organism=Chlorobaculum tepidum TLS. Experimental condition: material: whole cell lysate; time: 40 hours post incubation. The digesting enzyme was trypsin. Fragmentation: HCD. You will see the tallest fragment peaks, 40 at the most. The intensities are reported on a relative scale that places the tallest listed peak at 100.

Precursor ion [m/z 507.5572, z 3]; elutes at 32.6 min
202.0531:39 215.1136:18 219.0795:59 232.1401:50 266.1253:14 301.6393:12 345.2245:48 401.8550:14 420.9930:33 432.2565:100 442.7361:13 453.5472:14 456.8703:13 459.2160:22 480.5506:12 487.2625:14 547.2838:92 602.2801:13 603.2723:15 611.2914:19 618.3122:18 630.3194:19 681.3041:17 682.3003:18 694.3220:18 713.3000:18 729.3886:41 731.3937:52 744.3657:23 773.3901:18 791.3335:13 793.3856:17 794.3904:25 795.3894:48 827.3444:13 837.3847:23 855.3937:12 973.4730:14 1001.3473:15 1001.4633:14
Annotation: 215.11 y2-NH3, 219.08 b2, 232.14 y2, 266.13 int(QH), 345.22 y3, 432.26 y4, 547.28 y5, 630.32 y6-CH4SO, 694.32 y6, 713.30 b6, 744.37 y7-CH4SO, 791.33 y7-NH3, 827.34 b7, 973.47 y9-CH4SO
Peptide: AM(ox)QHTQNM(ox)DSIGR, 99%
PTMs: oxidation on M2 and oxidation on M8; Chemical formula: C58H97N21O23S2; Calculated monoisotopic mass: 1519.6508 Da; Share of listed intensity explained: 48%; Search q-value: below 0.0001; Source protein: histidine kinase (CT0531, Q8KF01); Position in protein: 316-328; Precursor neutral mass: 1519.650 Da; Order taken from the database: A1-M2, Q3-Q6, G12-R13